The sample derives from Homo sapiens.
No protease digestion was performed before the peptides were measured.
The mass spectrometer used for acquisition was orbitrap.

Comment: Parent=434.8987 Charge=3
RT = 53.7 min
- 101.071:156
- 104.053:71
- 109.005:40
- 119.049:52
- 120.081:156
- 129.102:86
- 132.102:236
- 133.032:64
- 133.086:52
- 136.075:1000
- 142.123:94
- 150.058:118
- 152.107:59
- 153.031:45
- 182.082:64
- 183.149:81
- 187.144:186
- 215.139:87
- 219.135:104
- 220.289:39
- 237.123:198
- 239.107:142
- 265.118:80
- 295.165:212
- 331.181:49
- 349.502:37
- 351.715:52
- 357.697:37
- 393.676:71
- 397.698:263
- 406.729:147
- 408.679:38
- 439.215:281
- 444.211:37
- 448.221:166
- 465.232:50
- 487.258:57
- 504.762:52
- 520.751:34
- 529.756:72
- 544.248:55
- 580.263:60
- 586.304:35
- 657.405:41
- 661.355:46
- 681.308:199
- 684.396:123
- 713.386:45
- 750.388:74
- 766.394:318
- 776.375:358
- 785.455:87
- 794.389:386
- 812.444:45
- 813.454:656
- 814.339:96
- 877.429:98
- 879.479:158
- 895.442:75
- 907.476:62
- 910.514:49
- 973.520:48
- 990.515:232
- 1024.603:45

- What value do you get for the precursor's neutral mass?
  Evaluating 3 × (m/z − 1.00728) gives 1301.674 Da.

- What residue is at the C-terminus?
  L/I = leucine or isoleucine.

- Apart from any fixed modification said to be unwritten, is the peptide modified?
  Nope.

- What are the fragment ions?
  132.102 is y1 +L | 295.165 is y2 +Y | 973.520 is y8 | 487.258 is y8++ | 215.139 is b2 +LT | 444.211 is b4 +DN | 794.389 is b7 +GRH | 397.698 is b7++ | 907.476 is b8 +I | 504.762 is b9++ +T | 586.304 is b10++ +Y | 776.375 is b7-H2O | 990.515 is b9-H2O | 187.144 is a2 | 766.394 is a7 | 879.479 is a8 | 465.232 is NGRH internal | 136.075 is imm(Y)

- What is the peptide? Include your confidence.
  LTDNGRHITYL
Confidence: near certain

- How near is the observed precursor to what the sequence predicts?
  Calculated m/z 434.8982 implies an error of +1.1 ppm.

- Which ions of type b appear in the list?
  b2, b4, b7, b8, b9 and b10.